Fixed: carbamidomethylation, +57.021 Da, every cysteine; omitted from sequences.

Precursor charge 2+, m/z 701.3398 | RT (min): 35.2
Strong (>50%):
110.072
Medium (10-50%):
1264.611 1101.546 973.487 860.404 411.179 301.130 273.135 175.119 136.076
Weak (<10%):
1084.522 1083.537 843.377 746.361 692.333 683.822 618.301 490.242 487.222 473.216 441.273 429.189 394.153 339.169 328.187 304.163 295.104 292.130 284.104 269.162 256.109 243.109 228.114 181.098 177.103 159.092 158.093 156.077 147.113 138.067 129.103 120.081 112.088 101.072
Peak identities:
* 110.072 = H immonium
* 273.135 = a2+
* 301.130 = b2+
* 1101.546 = y8+
* 1264.611 = y9+
* 411.179 = b3-H2O+
* 175.119 = y1+
* 136.076 = Y immonium
* 973.487 = y7+
* 860.404 = y6+
* 1084.522 = y8-NH3+
* 292.130 = internal YQ
* 429.189 = b3+
* 243.109 = internal NQ
* 618.301 = y4+
* 1083.537 = y8-H2O+
* 159.092 = W immonium
* 490.242 = y3+
* 746.361 = y5+
* 692.333 = prec-H2O++
* 843.377 = y6-NH3+
* 158.093 = y1-NH3+
* 304.163 = y2+
* 112.088 = R-NH3 immonium
* 473.216 = y3-NH3+
* 101.072 = Q immonium
Top candidate: HYQINQQWER 0.99
Formula: C62H88N20O18
Theoretical neutral mass: 1400.6585 Da
Precursor mass error: +4.6 ppm
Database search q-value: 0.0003
From protein: Fibronectin (FN1, Q28377)
Neutral mass: 1400.665 Da

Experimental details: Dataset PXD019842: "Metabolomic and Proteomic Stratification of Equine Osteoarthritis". Species of origin: Equus caballus. Experimental condition: material: synovial fluid; extract: ProteoMiner depleted. The protease here was trypsin. Run on Q Exactive.